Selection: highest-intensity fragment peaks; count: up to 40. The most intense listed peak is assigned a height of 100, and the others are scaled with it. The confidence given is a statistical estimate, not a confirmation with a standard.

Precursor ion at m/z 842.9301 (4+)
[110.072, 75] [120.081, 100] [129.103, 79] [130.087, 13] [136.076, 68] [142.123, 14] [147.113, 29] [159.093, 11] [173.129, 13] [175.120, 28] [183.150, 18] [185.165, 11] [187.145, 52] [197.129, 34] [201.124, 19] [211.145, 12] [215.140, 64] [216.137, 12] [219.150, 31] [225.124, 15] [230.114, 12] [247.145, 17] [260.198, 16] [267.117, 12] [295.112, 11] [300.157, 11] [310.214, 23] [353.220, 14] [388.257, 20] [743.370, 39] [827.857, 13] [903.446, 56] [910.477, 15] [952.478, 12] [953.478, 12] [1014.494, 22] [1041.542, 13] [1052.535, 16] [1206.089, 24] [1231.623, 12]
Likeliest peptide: ITLSVTQSKPETGEVIGVFESIQPSDTDLGAK with a sodium ion in place of a proton (+21.982 Da); the site is not settled
Certainty: low, 40%
Ion assignments: imm. F = 120.081 | y1-H2O = 129.103 | y1-NH3 = 130.087 | y1 = 147.113 | a2 = 187.145 | b2-H2O = 197.129 | y2-NH3 = 201.124 | b2 = 215.140 | SK internal = 216.137 | VF-CO internal = 219.150 | TQ internal = 230.114 | VF internal = 247.145 | b3-H2O = 310.214 | y4 = 388.257 | y9 = 903.446 | y27^3+ = 952.478 | y23^2+ = 1206.089 | y12 = 1231.623

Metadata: Proteolysis was carried out with trypsin. Ion dissociation was performed by HCD.